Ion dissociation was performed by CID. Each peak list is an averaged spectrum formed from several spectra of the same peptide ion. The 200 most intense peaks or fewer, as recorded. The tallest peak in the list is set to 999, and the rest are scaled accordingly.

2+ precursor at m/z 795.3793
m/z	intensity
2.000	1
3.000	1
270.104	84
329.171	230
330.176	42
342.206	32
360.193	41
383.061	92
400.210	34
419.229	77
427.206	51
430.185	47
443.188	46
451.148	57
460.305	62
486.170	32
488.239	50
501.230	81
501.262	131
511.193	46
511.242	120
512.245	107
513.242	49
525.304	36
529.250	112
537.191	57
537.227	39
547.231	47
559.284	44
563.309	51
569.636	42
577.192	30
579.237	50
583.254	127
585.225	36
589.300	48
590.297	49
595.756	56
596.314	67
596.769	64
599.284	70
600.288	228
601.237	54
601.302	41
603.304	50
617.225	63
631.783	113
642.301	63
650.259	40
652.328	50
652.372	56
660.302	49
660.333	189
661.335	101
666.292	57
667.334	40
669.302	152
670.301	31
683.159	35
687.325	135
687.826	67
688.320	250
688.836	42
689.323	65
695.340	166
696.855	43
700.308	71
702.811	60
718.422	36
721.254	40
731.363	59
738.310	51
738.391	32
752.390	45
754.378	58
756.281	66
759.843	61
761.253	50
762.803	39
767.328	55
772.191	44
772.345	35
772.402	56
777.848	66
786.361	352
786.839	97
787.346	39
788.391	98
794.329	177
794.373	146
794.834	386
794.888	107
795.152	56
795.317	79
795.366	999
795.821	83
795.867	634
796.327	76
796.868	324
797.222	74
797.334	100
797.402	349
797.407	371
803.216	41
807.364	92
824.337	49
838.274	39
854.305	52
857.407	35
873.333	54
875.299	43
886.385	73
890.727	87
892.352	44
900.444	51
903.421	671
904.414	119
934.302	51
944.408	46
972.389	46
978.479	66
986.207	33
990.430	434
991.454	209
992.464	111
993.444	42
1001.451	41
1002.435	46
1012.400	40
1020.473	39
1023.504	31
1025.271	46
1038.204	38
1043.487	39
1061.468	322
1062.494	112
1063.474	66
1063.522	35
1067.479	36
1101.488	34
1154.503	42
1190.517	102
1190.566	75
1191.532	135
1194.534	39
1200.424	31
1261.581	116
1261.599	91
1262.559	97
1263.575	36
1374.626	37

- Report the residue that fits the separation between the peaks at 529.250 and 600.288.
  The interval measures 71.038 and matches alanine (A), residue mass 71.037.

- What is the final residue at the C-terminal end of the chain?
  Arginine (R)

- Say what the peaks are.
  - 795.366: precursor++
- 903.421: y10+
- 795.867: precursor++ isotope
- 990.430: y11+
- 786.361: precursor-H2O++
- 1061.468: y12+
- 329.171: b3+
- 600.288: b6+
- 660.333: y7+
- 669.302: b7-H2O+
- 1191.532: y13+ isotope
- 687.325: b7+
- 501.262: a5+
- 583.254: b6-NH3+
- 511.242: b5-H2O+
- 904.414: y10+ isotope
- 1261.581: y14+
- 529.250: b5+
- 1190.517: y13+
- 661.335: y7+ isotope
- 788.391: y9+
- 786.839: precursor-NH3++
- 886.385: y10-NH3+
- 642.301: y7-H2O+
- 731.363: y8+
- 595.756: y13++
- 589.300: y6+
- 443.188: y10-H2O++
- 330.176: b3+ isotope
- 360.193: y3+
- 1001.451: b11+
- 787.346: precursor-NH3++ isotope
- 1043.487: y12-H2O+
- 1374.626: y15+
- 400.210: b4+
- 670.301: b7-H2O+ isotope

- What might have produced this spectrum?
  SQLAEASN(deam)GAAGTAQGR - 0.99

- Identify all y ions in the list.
  y3, y6, y7, y8, y9, y10, y11, y12, y13, y14 and y15.

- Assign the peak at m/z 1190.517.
  The ion at m/z 1190.517 is y13+, corresponding to the last 13 residues (EASNGAAGTAQGR), charge 1+.

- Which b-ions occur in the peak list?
  b3, b4, b5, b6, b7 and b11.